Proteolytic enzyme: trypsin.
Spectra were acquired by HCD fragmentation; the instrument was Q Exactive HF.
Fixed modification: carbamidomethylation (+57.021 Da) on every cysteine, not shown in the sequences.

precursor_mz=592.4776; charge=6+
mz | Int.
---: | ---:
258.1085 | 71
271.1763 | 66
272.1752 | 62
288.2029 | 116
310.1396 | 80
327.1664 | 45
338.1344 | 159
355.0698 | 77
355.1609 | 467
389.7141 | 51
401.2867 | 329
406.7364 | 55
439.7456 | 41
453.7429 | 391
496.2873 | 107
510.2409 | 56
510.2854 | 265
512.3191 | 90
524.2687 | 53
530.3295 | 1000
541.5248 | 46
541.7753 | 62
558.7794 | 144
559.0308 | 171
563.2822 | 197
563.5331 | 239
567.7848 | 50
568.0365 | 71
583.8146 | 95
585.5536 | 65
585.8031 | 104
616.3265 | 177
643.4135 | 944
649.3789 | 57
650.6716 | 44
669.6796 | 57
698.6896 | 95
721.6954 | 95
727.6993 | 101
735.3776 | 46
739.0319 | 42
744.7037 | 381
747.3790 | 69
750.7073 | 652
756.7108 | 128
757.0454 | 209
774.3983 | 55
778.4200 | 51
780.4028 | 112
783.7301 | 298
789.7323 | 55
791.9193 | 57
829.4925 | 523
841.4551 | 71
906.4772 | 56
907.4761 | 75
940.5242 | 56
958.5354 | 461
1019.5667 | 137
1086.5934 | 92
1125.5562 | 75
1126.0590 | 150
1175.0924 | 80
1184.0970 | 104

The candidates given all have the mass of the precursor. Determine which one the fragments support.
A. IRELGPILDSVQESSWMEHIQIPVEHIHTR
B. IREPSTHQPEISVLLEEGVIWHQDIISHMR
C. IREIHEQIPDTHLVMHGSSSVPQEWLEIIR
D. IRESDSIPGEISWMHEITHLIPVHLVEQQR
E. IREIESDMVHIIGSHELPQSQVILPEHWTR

Answer: C (IREIHEQIPDTHLVMHGSSSVPQEWLEIIR).

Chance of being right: 99%
Peak identities: y2+ at 288.2029, y3+ at 401.2867, y4+ at 530.3295, y5+ at 643.4135, y6+ at 829.4925, y7+ at 958.5354, y8+ at 1086.5934, b4+ at 512.3191, b5+ at 649.3789, b6+ at 778.4200, b6++ at 389.7141, b7+ at 906.4772, b7++ at 453.7429, b8+ at 1019.5667, b8++ at 510.2854, b10++ at 616.3265, b12++ at 735.3776, b13++ at 791.9193, b14++ at 841.4551, b16+++ at 650.6716, b17+++ at 669.6796, b18+++ at 698.6896, b19+++ at 727.6993, b20+++ at 756.7108, b21++ at 1184.0970, b21+++ at 789.7323, y2-NH3+ at 271.1763, y6-NH3++ at 406.7364, y7-H2O+ at 940.5242, y9-NH3++ at 583.8146, b20-H2O++ at 1125.5562, b20-NH3++ at 1126.0590, b21-H2O++ at 1175.0924, int EQ at 258.1085, int PQE at 355.1609, b20+++ isotope at 757.0454